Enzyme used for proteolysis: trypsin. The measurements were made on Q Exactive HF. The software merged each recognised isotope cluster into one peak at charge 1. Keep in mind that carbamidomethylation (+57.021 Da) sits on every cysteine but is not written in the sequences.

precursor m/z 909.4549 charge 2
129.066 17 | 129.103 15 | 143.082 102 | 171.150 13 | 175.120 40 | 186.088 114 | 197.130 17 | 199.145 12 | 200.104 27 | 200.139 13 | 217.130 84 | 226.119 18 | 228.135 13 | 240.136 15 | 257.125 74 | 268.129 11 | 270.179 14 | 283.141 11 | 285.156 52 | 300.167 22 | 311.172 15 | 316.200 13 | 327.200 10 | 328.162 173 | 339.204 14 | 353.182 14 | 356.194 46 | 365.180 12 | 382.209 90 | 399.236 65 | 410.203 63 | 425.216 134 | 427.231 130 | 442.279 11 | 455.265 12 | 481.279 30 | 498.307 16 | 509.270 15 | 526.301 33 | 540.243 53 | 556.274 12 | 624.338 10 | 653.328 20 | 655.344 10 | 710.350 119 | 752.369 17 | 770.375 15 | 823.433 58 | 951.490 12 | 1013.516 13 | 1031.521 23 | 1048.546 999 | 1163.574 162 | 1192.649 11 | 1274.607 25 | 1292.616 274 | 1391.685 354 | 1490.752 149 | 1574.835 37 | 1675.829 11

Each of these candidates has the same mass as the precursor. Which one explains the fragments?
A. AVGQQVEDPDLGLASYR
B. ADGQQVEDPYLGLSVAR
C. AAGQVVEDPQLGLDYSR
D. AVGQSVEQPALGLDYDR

C, peptide AAGQVVEDPQLGLDYSR.

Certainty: 0.99
Fragment matches: AG internal 129.066, b_2 143.082, VV-CO internal 171.150, y_1 175.120, GQ internal 186.088, VV internal 199.145, b_3 200.104, QV-CO internal 200.139, PQ internal 226.119, QV internal 228.135, AGQ internal 257.125, GQV internal 285.156, a_4 300.167, b_4 328.162, PQL internal 339.204, AGQV internal 356.194, a_5 399.236, b_5-NH3 410.203, y_3 425.216, b_5 427.231, a_6 498.307, b_6-NH3 509.270, b_6 526.301, y_4 540.243, PQLGLD internal 624.338, y_5 653.328, b_7 655.344, y_6 710.350, b_8 770.375, y_7 823.433, y_8 951.490, y_9-NH3 1031.521, y_9 1048.546, y_10 1163.574, y_11-H2O 1274.607, y_11 1292.616, y_12 1391.685, y_13 1490.752, y_15 1675.829